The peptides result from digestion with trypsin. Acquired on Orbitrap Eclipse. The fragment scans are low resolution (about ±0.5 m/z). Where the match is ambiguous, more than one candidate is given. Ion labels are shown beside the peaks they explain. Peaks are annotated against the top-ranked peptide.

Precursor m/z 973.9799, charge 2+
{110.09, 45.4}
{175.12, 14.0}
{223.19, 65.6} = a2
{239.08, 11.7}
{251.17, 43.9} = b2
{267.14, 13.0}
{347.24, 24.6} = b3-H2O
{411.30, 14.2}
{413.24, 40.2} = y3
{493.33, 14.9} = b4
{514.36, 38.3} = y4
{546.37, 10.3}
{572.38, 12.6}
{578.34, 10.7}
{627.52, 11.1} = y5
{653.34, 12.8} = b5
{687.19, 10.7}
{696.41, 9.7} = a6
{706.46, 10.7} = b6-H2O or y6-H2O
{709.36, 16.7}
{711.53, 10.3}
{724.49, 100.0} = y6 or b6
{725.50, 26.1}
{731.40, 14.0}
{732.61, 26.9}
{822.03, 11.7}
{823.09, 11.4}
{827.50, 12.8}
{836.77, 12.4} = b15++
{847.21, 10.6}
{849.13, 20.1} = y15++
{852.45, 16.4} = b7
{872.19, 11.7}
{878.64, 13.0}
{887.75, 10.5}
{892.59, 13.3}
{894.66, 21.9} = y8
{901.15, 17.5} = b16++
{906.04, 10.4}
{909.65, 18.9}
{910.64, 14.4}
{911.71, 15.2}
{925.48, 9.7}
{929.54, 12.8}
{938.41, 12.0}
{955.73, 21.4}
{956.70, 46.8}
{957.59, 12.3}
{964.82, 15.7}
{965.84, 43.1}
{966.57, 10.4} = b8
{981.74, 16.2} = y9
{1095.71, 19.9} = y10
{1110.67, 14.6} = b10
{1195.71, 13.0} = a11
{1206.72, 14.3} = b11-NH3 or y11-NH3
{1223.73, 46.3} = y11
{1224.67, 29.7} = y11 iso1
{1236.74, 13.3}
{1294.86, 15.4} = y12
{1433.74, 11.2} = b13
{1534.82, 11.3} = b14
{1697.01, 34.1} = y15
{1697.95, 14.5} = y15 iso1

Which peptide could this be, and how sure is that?
HINQC(+57.02)AQNSGLPLTHEK (very high, 99%)

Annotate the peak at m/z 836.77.
m/z 836.77, ion b15++, the first 15 residues (HINQCAQNSGLPLTH), charge 2+.

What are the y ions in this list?
y3, y4, y5, y8, y9, y10, y11, y12 and y15.